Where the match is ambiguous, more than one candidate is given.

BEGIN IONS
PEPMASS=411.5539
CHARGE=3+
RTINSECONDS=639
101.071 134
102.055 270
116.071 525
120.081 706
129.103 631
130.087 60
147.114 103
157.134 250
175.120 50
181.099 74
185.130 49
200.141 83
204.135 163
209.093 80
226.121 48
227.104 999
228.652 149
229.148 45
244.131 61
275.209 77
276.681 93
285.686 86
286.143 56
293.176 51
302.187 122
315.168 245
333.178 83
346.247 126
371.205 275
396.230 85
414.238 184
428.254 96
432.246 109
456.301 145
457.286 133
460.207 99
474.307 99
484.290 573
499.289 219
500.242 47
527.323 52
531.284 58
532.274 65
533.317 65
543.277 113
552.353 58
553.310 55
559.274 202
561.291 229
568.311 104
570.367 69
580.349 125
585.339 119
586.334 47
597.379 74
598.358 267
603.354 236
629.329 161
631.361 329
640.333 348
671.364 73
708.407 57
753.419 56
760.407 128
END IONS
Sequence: SKEDVIEVEGK - 0.99
Modifications: none
Intensity explained: 24%
Bond coverage: 7 of 10
From protein: Translation initiation factor IF-1 (infA, A0A8S0WLS3)
Protein positions: 2-12
Species: Acididesulfobacillus acetoxydans
Neutral mass: 1231.640 Da
Annotated peaks: {"102.055": "Imm-E", "129.103": "y(1)-H2O", "130.087": "y(1)-NH3", "147.114": "y(1)", "204.135": "y(2)", "315.168": "y(3)-H2O", "333.178": "y(3)", "414.238": "y(4)-H2O", "432.246": "y(4)", "460.207": "b(4)", "543.277": "y(5)-H2O", "559.274": "b(5)", "561.291": "y(5)"}
Likely interfering peptide: VRDLFEQAKK, charge 3, m/z 411.91; its peaks: y(2) 275.209, y(3) 346.247, b(3) 371.205, y(4) 474.307, b(4) 484.290, b(5) 631.361

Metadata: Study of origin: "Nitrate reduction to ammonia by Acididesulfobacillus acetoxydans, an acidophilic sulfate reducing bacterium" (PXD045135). This one is from Acididesulfobacillus acetoxydans. Sample conditions: strain: DSM 29876; material: cells; medium: anoxic basal medium with glycerol and yeast extract; time: mid-exponential phase; treatment: sulfate as electron acceptor (20 mM sulfate). Digest: trypsin. MS2 spectra: HCD, acquired on Orbitrap Exploris 480.